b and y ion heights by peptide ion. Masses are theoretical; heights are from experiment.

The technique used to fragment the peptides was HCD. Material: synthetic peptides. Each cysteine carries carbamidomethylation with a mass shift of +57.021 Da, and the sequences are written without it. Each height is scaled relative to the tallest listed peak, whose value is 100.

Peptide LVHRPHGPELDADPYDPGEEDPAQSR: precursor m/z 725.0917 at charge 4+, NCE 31
1437.723 , 7 (b13)
1251.659 , 2 (b11)
1200.513 , 3 (y11)
1085.486 , 18 (y10)
988.433 , 14 (y9)
983.974 , 2 (b18++)
931.412 , 8 (y8)
906.937 , 51 (b16++)
849.423 , 9 (b15++)
802.369 , 18 (y7)
797.453 , 4 (b7)
767.892 , 11 (b14++)
740.431 , 8 (b6)
719.365 , 100 (b13++)
673.326 , 20 (y6)
661.852 , 9 (b12++)
626.333 , 14 (b11++)
600.760 , 6 (y11++)
568.820 , 5 (b10++)
558.299 , 67 (y5)
543.247 , 71 (y10++)
512.278 , 5 (b9++)
506.320 , 8 (b4)
479.913 , 2 (b13+++)
461.247 , 4 (y4)
390.210 , 3 (y3)
350.219 , 4 (b3)
337.167 , 1 (y6++)
279.653 , 7 (y5++)
262.151 , 4 (y2)
213.160 , 2 (b2)
175.119 , 4 (y1)

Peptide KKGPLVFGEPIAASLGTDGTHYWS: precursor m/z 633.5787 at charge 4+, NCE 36
1136.501 , 3 (y10)
1023.417 , 19 (y9)
966.395 , 7 (y8)
956.556 , 24 (b9)
865.348 , 17 (y7)
827.514 , 6 (b8)
801.737 , 4 (y23+++)
783.456 , 8 (b16++)
754.945 , 5 (b15++)
750.321 , 20 (y6)
698.403 , 44 (b14++)
693.299 , 3 (y5)
654.887 , 39 (b13++)
623.424 , 41 (b6)
619.369 , 49 (b12++)
592.251 , 13 (y4)
583.850 , 45 (b11++)
527.308 , 42 (b10++)
524.355 , 17 (b5)
512.212 , 6 (y9++)
483.701 , 2 (y8++)
478.782 , 40 (b9++)
455.193 , 2 (y3)
414.261 , 4 (b8++)
413.248 , 4 (b12+++)
385.750 , 5 (b7++)
314.219 , 3 (b3)
312.216 , 8 (b6++)
292.129 , 18 (y2)
262.681 , 3 (b5++)
257.197 , 12 (b2)
129.102 , 100 (b2++)
106.050 , 71 (y1)

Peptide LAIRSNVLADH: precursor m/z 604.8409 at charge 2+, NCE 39
1095.591 , 1 (y10)
1053.605 , 28 (b10)
1024.553 , 1 (y9)
938.578 , 6 (b9)
867.541 , 10 (b8)
754.457 , 19 (b7)
668.336 , 1 (y6)
655.389 , 15 (b6)
554.293 , 1 (y5)
548.299 , 1 (y10++)
541.346 , 2 (b5)
456.238 , 1 (y8++)
455.225 , 4 (y4)
454.314 , 6 (b4)
377.732 , 1 (b7++)
342.141 , 12 (y3)
328.198 , 2 (b6++)
298.213 , 1 (b3)
271.104 , 30 (y2)
185.128 , 7 (b2)
156.077 , 100 (y1)

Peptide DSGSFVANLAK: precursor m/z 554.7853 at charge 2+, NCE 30
906.504 , 83 (y9)
849.483 , 40 (y8)
762.451 , 90 (y7)
615.382 , 99 (y6)
516.314 , 100 (y5)
445.277 , 23 (y4)
347.120 , 17 (b4)
331.234 , 16 (y3)
260.088 , 20 (b3)
218.150 , 17 (y2)
203.066 , 51 (b2)
147.113 , 56 (y1)

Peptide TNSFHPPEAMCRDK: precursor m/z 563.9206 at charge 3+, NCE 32
1103.497 , 51 (y9)
1006.444 , 14 (y8)
910.405 , 5 (b8)
909.392 , 6 (y7)
794.853 , 17 (y13++)
781.363 , 7 (b7)
780.349 , 9 (y6)
737.832 , 35 (y12++)
709.312 , 8 (y5)
620.782 , 24 (y10++)
587.257 , 5 (b5)
578.271 , 10 (y4)
556.745 , 5 (b10++)
552.252 , 100 (y9++)
503.726 , 15 (y8++)
390.678 , 4 (y6++)
355.160 , 7 (y5++)
303.130 , 4 (b3)
216.098 , 18 (b2)
147.113 , 19 (y1)

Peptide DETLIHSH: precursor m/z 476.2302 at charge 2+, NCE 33
707.383 , 24 (y6)
606.336 , 22 (y5)
493.252 , 33 (y4)
380.168 , 34 (y3)
354.195 , 11 (y6++)
346.124 , 20 (b3)
303.672 , 4 (y5++)
245.077 , 46 (b2)
243.109 , 34 (y2)
156.077 , 100 (y1)

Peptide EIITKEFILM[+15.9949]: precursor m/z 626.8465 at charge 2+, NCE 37
1010.559 , 3 (y8)
974.556 , 1 (b8)
897.475 , 6 (y7)
861.472 , 4 (b7)
796.427 , 3 (y6)
714.403 , 7 (b6)
585.361 , 3 (b5)
539.290 , 2 (y4)
457.266 , 3 (b4)
392.221 , 3 (y3)
356.218 , 4 (b3)
293.184 , 1 (b5++)
279.137 , 51 (y2)
243.134 , 25 (b2)
166.053 , 100 (y1)

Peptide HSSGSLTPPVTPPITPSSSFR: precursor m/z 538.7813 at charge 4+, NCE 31
1088.573 , 1 (y10)
991.521 , 5 (y9)
894.468 , 3 (y8)
781.384 , 20 (y7)
741.901 , 3 (y14++)
686.367 , 1 (b14++)
680.336 , 100 (y6)
670.315 , 10 (b7)
644.848 , 2 (y12++)
583.283 , 34 (y5)
569.268 , 14 (b6)
544.790 , 5 (y10++)
496.251 , 14 (y4)
482.248 , 4 (b10++)
456.184 , 7 (b5)
391.196 , 12 (y7++)
369.152 , 1 (b4)
340.672 , 65 (y6++)
335.661 , 4 (b7++)
285.138 , 1 (b6++)
225.098 , 6 (b2)
175.119 , 6 (y1)

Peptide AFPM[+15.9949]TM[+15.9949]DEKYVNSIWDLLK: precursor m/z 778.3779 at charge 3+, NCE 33
1378.773 , 4 (y11)
1250.678 , 29 (y10)
1087.615 , 52 (y9)
1058.010 , 62 (y17++)
1009.484 , 18 (y16++)
988.546 , 100 (y8)
935.966 , 51 (y15++)
885.443 , 4 (y14++)
874.503 , 45 (y7)
811.925 , 9 (y13++)
787.471 , 26 (y6)
754.411 , 18 (y12++)
689.890 , 3 (y11++)
674.387 , 61 (y5)
564.249 , 17 (b5)
488.308 , 27 (y4)
373.281 , 43 (y3)
316.166 , 3 (b3)
260.197 , 39 (y2)
219.113 , 29 (b2)
187.144 , 3 (y3++)
147.113 , 58 (y1)

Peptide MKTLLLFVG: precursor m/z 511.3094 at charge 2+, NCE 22
847.511 , 100 (b7)
700.443 , 33 (b6)
587.359 , 18 (b5)
473.793 , 28 (b8++)
435.260 , 11 (y4)
424.259 , 19 (b7++)
322.176 , 21 (y3)
175.108 , 40 (y2)